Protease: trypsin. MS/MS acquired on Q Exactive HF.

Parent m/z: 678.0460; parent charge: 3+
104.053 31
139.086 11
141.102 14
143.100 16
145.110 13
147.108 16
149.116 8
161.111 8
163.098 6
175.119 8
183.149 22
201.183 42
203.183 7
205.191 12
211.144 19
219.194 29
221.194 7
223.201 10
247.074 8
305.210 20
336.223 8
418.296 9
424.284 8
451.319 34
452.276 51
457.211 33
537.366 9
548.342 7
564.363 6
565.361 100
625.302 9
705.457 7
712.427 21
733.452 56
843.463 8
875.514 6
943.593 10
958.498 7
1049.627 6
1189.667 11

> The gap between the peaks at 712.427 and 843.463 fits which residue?
The distance between the peaks is 131.036, which fits the residue mass of methionine (M), 131.040.

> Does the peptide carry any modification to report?
Reportable modification: yes; an iTRAQ 8-plex tag on the N-terminus and an iTRAQ 8-plex tag on K12.

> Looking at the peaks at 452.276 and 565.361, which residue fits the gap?
The step is 113.085; leucine or isoleucine (L/I) has residue mass 113.084 and matches it.

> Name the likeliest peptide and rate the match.
[iTRAQ8plex]-FIPAPLMDMFNK[iTRAQ8plex] [very strong]

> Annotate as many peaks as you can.
451.319 (y(1)), 712.427 (y(3)), 843.463 (y(4)), 958.498 (y(5)), 452.276 (b(1)), 565.361 (b(2)), 733.452 (b(4)), 943.593 (b(6)), 1189.667 (b(8)), 548.342 (y(2)-NH3), 424.284 (a(1)), 537.366 (a(2)), 705.457 (a(4)), 183.149 (int IP-CO), 211.144 (int IP), 247.074 (int MD), 457.211 (int PLMD), 625.302 (int PAPLMD), 104.053 (Imm-M), 305.210 (whole tag)